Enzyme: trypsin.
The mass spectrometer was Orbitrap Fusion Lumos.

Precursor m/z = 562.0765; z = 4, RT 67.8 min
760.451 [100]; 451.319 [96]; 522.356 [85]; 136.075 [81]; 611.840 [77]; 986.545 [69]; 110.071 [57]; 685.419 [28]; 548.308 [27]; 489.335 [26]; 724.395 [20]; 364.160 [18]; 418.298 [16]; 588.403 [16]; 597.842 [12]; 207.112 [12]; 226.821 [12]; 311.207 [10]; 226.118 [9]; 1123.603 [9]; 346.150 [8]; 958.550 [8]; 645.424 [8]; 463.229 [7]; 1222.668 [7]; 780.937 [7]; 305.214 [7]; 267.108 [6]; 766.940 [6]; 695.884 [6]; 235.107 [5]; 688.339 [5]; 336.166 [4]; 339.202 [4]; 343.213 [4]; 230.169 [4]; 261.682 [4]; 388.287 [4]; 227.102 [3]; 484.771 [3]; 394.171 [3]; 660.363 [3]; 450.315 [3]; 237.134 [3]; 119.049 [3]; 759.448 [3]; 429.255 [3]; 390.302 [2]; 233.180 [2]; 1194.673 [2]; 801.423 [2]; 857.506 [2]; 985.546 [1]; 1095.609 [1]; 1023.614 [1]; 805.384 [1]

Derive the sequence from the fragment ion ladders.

The 4+ precursor at m/z 562.0765 corresponds to a neutral mass of 2244.277 Da.

y ladder, starting at 19.018 for water plus a proton, read from the C-terminus:
y1 451.319: +432.301 = K(+304.21)
y2 522.356: +71.037 = A
y3 685.419: +163.063 = Y
y? 1023.614: +338.195 = a stretch that the mass alone does not identify
The last y ion falls 1221.67 short of MH+, which corresponds to a stretch that the mass alone does not identify

Stepping through the b ions from the N-terminus, beginning from a proton (1.007):
b1 418.298: +417.291 = L/I with the terminal +304.21
b2 489.335: +71.037 = A
b3 588.403: +99.068 = V
b4 645.424: +57.021 = G
b5 760.451: +115.027 = D
b6 857.506: +97.055 = P
b7 986.545: +129.039 = E
b8 1123.603: +137.058 = H
b9 1222.668: +99.065 = V

What the steps support is (tmtpro)-LAVGDPEHV[gap 338.195]YAK(tmtpro); they leave the rest open. Read L as L or I.

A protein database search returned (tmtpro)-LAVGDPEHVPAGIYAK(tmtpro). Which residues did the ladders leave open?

- PAGI: calculated 338.195, observed 338.195
Peptide mass: 2244.276 Da (calculated).

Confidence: confident, 99%
Ion assignments: Imm-H 110.071, Imm-Y 136.075, int YA-CO 207.112, int PAG 226.118, int PE 227.102, int YA 235.107, int HV 237.134, y2++ 261.682, int EH 267.108, cleaved tag 305.214, int PAGI 339.202, y3++ 343.213, int PEH-H2O 346.150, int PEH 364.160, a1 390.302, b1 418.298, y1 451.319, int PEHV 463.229, b2 489.335, y2 522.356, b3 588.403, b9++ 611.840, b4 645.424, b10++ 660.363, y3 685.419, b11++ 695.884, b12++ 724.395, b5 760.451, b13++ 780.937, b6 857.506, a7 958.550, b7 986.545, y7 1023.614, a8 1095.609, b8 1123.603, a9 1194.673, b9 1222.668